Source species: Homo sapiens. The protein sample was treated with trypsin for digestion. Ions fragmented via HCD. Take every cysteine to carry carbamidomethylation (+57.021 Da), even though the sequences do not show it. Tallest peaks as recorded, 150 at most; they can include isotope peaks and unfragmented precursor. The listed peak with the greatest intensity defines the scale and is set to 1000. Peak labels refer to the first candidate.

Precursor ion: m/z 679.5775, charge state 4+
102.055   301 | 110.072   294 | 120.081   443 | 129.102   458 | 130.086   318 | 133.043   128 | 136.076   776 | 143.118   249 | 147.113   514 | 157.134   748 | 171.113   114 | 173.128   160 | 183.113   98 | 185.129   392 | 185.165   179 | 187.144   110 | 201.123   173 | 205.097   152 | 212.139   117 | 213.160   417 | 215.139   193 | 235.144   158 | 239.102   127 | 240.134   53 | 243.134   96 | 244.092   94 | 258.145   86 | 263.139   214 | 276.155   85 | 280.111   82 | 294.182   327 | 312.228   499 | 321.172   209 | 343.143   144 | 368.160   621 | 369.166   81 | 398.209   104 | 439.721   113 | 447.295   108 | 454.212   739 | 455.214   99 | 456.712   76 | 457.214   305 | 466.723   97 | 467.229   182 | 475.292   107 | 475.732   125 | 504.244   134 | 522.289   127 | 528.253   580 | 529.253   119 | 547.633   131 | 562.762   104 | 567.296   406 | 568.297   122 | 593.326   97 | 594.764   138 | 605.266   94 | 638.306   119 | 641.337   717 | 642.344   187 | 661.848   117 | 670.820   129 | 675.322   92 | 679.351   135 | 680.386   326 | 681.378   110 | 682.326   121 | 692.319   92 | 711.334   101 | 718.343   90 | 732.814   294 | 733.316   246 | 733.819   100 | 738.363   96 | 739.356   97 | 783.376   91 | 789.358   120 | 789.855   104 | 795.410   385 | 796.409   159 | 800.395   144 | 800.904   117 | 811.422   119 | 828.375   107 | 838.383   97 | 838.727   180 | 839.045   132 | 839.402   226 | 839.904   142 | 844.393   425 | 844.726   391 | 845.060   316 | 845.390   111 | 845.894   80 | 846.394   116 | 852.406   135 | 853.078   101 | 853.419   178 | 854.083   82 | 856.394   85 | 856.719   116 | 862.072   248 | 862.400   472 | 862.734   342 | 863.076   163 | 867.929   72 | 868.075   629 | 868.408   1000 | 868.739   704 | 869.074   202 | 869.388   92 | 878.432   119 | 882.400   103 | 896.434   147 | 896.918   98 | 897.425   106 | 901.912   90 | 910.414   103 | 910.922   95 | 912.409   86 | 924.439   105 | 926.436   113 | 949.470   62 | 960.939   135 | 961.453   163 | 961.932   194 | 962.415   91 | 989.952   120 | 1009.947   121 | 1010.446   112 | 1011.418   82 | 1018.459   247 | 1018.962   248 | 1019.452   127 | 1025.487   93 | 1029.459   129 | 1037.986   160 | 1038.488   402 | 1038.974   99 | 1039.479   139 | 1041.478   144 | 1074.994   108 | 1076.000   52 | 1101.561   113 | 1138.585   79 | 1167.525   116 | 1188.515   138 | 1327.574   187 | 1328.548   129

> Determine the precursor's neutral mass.
By the relation M = (m/z − 1.00728) × 4, M is 2714.281 Da.

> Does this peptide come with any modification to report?
No, none to report.

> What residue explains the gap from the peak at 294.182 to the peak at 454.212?
The interval measures 160.030 and matches cysteine (C) with carbamidomethylation, residue mass 160.031.

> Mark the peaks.
147.113 [y1+], 294.182 [y2+], 454.212 [y3+], 567.296 [y4+], 924.439 [y7+], 1038.488 [y8+], 1167.525 [y9+], 1327.574 [y10+], 732.814 [y11++], 789.358 [y12++], 910.414 [y14++], 1037.986 [y17++], 692.319 [y17+++], 844.393 [y21+++], 868.075 [y22+++], 185.129 [b2+], 641.337 [b6+], 321.172 [b6++], 795.410 [b8+], 398.209 [b8++], 1025.487 [b10+], 1138.585 [b11+], 839.402 [b15++], 896.434 [b16++], 960.939 [b17++], 1018.459 [b18++], 1074.994 [b19++], 129.102 [y1-H2O+], 130.086 [y1-NH3+], 901.912 [y14-NH3++], 1029.459 [y17-NH3++], 439.721 [b9-H2O++], 504.244 [b10-H2O++], 1009.947 [b18-NH3++], 157.134 [a2+], 675.322 [precursor-NH3++++], 215.139 [int EL-CO], 243.134 [int EL], 244.092 [int QD], 457.214 [int GRQD], 102.055 [E immonium], 110.072 [H immonium], 120.081 [F immonium], 133.043 [C(cam) immonium], 455.214 [y3+ iso1], 568.297 [y4+ iso1], 642.344 [b6+ iso1], 733.316 [y11++ iso1], 733.819 [y11++ iso2], 789.855 [y12++ iso1], 796.409 [b8+ iso1], 839.904 [b15++ iso1], 844.726 [y21+++ iso1], 845.060 [y21+++ iso2], 845.390 [y21+++ iso3], 868.408 [y22+++ iso1], 868.739 [y22+++ iso2], 869.074 [y22+++ iso3], 910.922 [y14++ iso1], 1010.446 [b18-NH3++ iso1], 1018.962 [b18++ iso1]

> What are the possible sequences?
IAGRQDPGTELLHCENEDLICFK (prob. 0.99)

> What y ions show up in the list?
y1, y2, y3, y4, y7, y8, y9, y10, y11, y12, y14, y17, y21 and y22.

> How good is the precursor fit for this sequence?
Computed m/z 679.5771, giving +0.6 ppm error.